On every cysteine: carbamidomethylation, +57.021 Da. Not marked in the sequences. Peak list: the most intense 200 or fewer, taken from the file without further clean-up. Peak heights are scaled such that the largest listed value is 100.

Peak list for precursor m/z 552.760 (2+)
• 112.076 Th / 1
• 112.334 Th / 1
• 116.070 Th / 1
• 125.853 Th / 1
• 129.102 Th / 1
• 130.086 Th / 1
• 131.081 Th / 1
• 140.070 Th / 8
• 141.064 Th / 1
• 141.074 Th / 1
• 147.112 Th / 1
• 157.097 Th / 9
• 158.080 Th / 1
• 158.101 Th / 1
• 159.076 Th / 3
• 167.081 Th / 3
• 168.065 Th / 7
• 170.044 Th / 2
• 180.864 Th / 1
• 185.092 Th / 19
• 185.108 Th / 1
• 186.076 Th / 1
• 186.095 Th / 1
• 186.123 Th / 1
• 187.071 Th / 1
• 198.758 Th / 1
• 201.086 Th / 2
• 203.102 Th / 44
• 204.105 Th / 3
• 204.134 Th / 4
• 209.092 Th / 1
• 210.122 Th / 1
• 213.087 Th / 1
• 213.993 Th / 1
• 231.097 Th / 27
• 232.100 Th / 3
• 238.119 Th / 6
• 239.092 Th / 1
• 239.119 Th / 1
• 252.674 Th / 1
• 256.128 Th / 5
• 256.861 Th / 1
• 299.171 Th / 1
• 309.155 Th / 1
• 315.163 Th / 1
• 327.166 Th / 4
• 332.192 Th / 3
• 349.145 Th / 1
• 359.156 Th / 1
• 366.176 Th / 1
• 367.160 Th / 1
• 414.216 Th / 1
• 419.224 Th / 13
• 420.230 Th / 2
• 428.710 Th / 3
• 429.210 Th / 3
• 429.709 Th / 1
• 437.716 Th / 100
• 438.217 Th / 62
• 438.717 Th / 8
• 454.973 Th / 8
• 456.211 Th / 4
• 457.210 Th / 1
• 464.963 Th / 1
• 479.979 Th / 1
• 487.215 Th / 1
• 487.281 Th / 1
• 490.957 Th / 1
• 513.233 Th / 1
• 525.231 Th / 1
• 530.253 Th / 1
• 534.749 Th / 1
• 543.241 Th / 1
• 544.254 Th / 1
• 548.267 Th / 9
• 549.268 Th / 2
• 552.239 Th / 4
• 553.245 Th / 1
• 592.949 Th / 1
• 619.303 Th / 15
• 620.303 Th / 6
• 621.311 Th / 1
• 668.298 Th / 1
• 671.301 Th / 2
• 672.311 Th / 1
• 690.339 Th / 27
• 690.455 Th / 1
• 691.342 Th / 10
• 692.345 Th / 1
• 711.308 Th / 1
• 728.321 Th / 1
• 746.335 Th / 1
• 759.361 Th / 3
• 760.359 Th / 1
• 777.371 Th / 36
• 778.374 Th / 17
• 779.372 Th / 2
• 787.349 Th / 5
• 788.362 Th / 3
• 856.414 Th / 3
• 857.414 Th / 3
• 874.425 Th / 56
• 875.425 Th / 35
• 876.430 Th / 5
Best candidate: TEPSAAESQGK (prob. 0.99)
Monoisotopic mass: 1103.5095 Da
Share of listed intensity explained: 88%
Bond coverage: 9 of 10
Source protein: Reticulon-1 (RTN1, Q16799)
Residues: 338-348
Protein's organism: Homo sapiens
Observed mass: 1103.505 Da
Order not shown by the fragments: T1-E2
Peak assignments:
129.102 → y1-H2O
130.086 → y1-NH3
131.081 → int(SA-CO)
141.064 → int(SA-H2O)
147.112 → y1
157.097 → int(PS-CO)
158.101 → int(PS-CO) iso1
159.076 → int(SA)
167.081 → int(PS-H2O)
185.092 → int(PS)
186.095 → int(PS) iso1
186.123 → y2-H2O
201.086 → int(AE)
203.102 → a2
204.105 → a2 iso1
204.134 → y2
213.087 → b2-H2O
231.097 → b2
232.100 → b2 iso1
238.119 → int(PSA-H2O)
239.119 → int(PSA-H2O) iso1
256.128 → int(PSA)
315.163 → y3-NH3
327.166 → int(PSAA)
332.192 → y3
359.156 → int(SAAE)
419.224 → y4
420.230 → y4 iso1
428.710 → y9-H2O²⁺
437.716 → y9²⁺
438.217 → y9²⁺ iso1
438.717 → y9²⁺ iso2
456.211 → int(PSAAE)
530.253 → y5-H2O
543.241 → int(PSAAES)
548.267 → y5
549.268 → y5 iso1
619.303 → y6
620.303 → y6 iso1
621.311 → y6 iso2
690.339 → y7
691.342 → y7 iso1
692.345 → y7 iso2
759.361 → y8-H2O
760.359 → y8-H2O iso1
777.371 → y8
778.374 → y8 iso1
779.372 → y8 iso2
856.414 → y9-H2O
874.425 → y9
875.425 → y9 iso1
876.430 → y9 iso2

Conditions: Taxonomy: Homo sapiens. The technique used to fragment the peptides was HCD.